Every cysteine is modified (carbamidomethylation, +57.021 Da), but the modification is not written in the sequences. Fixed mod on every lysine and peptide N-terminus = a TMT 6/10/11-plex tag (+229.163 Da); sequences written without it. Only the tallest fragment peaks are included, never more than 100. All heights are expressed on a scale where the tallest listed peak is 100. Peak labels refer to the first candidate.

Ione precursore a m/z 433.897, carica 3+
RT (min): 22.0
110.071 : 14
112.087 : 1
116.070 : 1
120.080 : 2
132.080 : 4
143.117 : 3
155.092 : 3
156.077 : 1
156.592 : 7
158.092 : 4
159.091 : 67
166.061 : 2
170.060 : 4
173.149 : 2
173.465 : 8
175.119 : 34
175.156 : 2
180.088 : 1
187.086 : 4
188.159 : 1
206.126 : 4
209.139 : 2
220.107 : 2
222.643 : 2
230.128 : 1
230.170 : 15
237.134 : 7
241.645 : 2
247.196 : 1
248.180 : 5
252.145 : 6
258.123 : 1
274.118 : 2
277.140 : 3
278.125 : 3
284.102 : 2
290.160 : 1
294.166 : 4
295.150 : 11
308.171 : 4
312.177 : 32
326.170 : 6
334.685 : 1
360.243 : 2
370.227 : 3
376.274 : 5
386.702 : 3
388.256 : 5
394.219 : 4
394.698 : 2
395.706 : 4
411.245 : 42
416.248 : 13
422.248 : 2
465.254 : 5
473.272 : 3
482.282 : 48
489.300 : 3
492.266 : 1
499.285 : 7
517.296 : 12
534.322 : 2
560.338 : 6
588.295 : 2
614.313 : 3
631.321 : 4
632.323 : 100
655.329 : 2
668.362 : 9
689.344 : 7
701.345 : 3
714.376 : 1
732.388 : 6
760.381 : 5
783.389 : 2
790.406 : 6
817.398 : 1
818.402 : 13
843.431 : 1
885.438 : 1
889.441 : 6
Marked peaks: [(110.07, "immonium H"), (112.09, "immonium R-NH3"), (156.59, "y2++"), (158.09, "y1-NH3"), (159.09, "immonium W"), (175.12, "y1"), (206.13, "y3++"), (209.14, "VH-CO internal"), (230.13, "WA-CO internal"), (230.17, "tag ion"), (237.13, "VH internal"), (241.65, "y4++"), (258.12, "WA internal"), (294.17, "y2-H2O"), (295.15, "y2-NH3"), (308.17, "AVH internal"), (312.18, "y2"), (326.17, "y5-NH3++"), (334.69, "y5++"), (388.26, "a1"), (394.22, "y3-NH3"), (411.25, "y3"), (416.25, "b1"), (465.25, "y4-NH3"), (482.28, "y4"), (489.30, "a2"), (499.29, "b2-H2O"), (517.30, "b2"), (614.31, "b3-H2O"), (632.32, "b3"), (668.36, "y5"), (783.39, "y6"), (790.41, "a4"), (818.40, "b4"), (889.44, "b5")]
Putative peptide: WTDWAVHR
Confidence: 99%
Mods: only the fixed ones
Elemental formula: C58[13C]4H87N16[15N]O14
Calculated mass: 1298.6723 Da
Share of listed intensity explained: 79%
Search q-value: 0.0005
Source protein: Hydrolase-like protein (CTHT_0025170, G0S5R2)
Residues: 236-243
Residues the ladder does not order: none

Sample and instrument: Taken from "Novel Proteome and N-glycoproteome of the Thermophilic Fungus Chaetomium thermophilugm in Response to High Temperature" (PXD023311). The sample under study is from Thermochaetoides thermophila. The sample: strain: CGMCC 3.17990; material: mycelium; medium: CCM medium; time: 3 days growth; temperature: 30, 50 and 55 °C mixed in one TMT set; fraction: 16. Protease used: trypsin. Instrument used: Q Exactive Plus. Fragmentation used: HCD.